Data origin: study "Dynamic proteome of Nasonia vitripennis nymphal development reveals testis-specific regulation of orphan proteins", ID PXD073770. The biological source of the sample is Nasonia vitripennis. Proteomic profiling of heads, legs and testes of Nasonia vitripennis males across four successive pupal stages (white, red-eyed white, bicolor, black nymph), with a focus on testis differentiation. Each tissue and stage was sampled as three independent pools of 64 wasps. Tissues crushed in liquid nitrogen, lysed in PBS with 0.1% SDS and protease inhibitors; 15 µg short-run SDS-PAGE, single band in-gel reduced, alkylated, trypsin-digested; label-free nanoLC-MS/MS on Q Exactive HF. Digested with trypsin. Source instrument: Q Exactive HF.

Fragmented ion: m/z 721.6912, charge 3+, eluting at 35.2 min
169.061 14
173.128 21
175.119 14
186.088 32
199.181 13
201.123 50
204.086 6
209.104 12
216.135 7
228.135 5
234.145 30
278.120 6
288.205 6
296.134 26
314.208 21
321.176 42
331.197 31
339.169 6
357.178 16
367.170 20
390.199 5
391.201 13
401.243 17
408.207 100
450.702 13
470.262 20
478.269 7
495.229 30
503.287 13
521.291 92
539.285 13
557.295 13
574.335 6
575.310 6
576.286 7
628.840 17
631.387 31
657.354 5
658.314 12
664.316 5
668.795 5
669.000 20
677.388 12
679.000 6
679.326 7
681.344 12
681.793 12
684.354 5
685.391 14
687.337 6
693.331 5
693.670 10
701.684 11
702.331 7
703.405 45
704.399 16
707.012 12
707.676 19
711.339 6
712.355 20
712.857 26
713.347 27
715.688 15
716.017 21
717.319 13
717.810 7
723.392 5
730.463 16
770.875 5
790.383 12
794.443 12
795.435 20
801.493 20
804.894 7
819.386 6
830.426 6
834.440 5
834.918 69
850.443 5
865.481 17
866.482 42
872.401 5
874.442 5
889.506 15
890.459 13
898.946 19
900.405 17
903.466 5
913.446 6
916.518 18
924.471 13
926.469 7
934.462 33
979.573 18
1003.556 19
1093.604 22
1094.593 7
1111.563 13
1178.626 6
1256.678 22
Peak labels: none made
Best match: no peptide assigned